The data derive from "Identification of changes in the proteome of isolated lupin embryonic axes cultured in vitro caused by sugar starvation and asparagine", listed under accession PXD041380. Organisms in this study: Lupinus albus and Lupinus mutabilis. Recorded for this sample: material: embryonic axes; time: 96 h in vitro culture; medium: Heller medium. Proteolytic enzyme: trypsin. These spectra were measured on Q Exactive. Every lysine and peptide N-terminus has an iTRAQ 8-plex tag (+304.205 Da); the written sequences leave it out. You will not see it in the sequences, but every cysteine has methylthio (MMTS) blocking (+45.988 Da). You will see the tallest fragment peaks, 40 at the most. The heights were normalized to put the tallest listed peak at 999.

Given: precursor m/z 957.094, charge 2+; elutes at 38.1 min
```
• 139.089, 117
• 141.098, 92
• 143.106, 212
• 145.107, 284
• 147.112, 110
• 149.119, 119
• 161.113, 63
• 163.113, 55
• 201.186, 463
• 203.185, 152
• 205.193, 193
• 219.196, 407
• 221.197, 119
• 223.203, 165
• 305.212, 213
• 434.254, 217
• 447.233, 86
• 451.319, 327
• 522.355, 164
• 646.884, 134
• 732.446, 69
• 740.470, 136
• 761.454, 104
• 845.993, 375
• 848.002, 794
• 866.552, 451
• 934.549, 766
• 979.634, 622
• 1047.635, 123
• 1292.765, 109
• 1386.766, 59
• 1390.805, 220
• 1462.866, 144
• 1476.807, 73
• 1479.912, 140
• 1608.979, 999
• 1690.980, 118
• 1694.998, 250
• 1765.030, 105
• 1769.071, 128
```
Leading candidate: EKIPSEVAK
Estimated probability: 99%
Mods: only the fixed ones; Calculated monoisotopic mass: 1912.1761 Da; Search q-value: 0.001; Residues the ladder does not order: P4-E6
Peak labels: 305.212 cleaved tag, 434.254 b1, 451.319 y1, 522.355 y2, 646.884 b6^2, 732.446 y4-18, 740.470 y8^2, 866.552 b2, 934.549 y6, 979.634 b3, 1047.635 y7, 1292.765 b6, 1462.866 b8